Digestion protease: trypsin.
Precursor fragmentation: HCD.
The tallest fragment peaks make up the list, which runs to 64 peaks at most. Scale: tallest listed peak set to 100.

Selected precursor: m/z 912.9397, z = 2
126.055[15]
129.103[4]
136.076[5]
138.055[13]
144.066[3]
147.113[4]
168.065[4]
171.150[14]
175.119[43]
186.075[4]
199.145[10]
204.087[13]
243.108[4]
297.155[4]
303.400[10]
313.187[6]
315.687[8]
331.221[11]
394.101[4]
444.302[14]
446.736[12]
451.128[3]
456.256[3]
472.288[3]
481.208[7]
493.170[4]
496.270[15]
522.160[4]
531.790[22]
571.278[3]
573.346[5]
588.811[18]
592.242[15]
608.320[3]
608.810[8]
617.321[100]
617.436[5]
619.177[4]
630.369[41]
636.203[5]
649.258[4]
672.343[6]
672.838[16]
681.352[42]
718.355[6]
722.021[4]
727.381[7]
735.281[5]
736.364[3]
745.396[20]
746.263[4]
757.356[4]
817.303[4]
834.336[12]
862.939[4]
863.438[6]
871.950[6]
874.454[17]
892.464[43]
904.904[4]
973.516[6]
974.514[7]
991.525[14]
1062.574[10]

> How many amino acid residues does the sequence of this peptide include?
Peptide length = 16 residues.

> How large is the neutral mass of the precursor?
Computed: 1823.865 Da. Method: (m/z − 1.00728) × 2.

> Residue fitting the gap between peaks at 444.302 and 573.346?
Observed difference: 129.044. Matching residue: glutamate (E). Residue mass: 129.043.

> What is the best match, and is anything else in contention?
VVNC(triox)QGNAVFDGELRR
Confidence in the match: good
Other contenders: none

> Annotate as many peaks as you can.
171.150 a2; 175.119 y1; 199.145 b2; 243.108 int GNA; 313.187 b3; 331.221 y2; 394.101 int NC(triox)Q; 444.302 y3; 451.128 int NC(triox)QG; 456.256 int GELR; 493.170 int VNC(triox)Q; 496.270 y8++; 531.790 y9++; 573.346 y4; 588.811 y10++; 592.242 b5; 608.320 y11-H2O++; 608.810 y11-NH3++; 617.321 y11++; 630.369 y5; 649.258 b6; 672.343 y12-H2O++; 672.838 y12-NH3++; 681.352 y12++; 727.381 y6-H2O; 745.396 y6; 834.336 b8; 874.454 y7-H2O; 892.464 y7; 973.516 y8-H2O; 974.514 y8-NH3; 991.525 y8; 1062.574 y9

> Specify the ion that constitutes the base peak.
That's y11++ at m/z 617.321, in other words the last 11 residues (GNAVFDGELRR), charge 2+.